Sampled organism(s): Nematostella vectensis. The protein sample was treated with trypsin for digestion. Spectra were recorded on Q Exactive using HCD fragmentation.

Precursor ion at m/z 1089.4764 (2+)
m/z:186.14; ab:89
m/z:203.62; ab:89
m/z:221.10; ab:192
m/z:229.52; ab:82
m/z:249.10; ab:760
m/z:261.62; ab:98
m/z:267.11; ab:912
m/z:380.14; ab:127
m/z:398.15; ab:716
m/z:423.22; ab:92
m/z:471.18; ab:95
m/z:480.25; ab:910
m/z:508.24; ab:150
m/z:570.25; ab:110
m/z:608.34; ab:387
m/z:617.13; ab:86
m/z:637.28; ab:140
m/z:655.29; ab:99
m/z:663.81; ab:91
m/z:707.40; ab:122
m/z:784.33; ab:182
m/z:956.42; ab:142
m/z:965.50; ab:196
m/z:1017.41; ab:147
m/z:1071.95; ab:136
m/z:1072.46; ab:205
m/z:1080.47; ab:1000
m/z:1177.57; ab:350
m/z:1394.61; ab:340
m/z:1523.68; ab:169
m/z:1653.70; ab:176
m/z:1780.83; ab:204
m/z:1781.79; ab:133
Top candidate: EHMKEEGC[+57.0215]PDEEVKGFEK
Chance of being right: 99%
PTMs: carbamidomethylation on C8 | Explained intensity: 80% | Order taken from the database: E1-H2, K4-E5, G7-C8, P9-D10, F16-K18
Fragment matches:
m/z:186.14; ab:89; label:?
m/z:203.62; ab:89; label:?
m/z:221.10; ab:192; label:?
m/z:229.52; ab:82; label:?
m/z:249.10; ab:760; label:b2-H2O
m/z:261.62; ab:98; label:?
m/z:267.11; ab:912; label:b2
m/z:380.14; ab:127; label:b3-H2O
m/z:398.15; ab:716; label:b3
m/z:423.22; ab:92; label:y3
m/z:471.18; ab:95; label:?
m/z:480.25; ab:910; label:y4
m/z:508.24; ab:150; label:b4-H2O
m/z:570.25; ab:110; label:?
m/z:608.34; ab:387; label:y5
m/z:617.13; ab:86; label:?
m/z:637.28; ab:140; label:b5-H2O
m/z:655.29; ab:99; label:b5
m/z:663.81; ab:91; label:?
m/z:707.40; ab:122; label:y6
m/z:784.33; ab:182; label:b6
m/z:956.42; ab:142; label:y16(2+)
m/z:965.50; ab:196; label:y8
m/z:1017.41; ab:147; label:?
m/z:1071.95; ab:136; label:?
m/z:1072.46; ab:205; label:?
m/z:1080.47; ab:1000; label:prec-H2O(2+)
m/z:1177.57; ab:350; label:y10
m/z:1394.61; ab:340; label:y12
m/z:1523.68; ab:169; label:y13
m/z:1653.70; ab:176; label:?
m/z:1780.83; ab:204; label:y15
m/z:1781.79; ab:133; label:?